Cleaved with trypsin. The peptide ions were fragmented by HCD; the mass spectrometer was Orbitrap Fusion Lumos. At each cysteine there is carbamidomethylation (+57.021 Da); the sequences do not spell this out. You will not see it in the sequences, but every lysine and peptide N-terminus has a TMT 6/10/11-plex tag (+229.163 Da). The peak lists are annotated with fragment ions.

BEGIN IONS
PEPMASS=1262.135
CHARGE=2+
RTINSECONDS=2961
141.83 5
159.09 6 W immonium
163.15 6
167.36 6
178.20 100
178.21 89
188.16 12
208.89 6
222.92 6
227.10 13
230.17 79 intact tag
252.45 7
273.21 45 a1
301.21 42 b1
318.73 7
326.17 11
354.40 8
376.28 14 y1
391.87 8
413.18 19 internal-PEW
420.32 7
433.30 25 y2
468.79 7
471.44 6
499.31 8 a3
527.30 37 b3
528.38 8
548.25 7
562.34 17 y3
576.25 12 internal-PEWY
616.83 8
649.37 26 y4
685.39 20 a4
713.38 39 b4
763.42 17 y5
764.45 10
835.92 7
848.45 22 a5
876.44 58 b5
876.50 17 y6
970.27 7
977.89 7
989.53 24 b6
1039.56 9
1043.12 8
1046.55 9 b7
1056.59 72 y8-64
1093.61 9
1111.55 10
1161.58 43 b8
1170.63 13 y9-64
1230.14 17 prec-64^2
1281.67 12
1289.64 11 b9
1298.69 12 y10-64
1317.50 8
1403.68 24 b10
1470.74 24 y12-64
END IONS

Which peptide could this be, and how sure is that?
APEWYIGDQNPM(ox)LNSEGK
Reliability: 0.99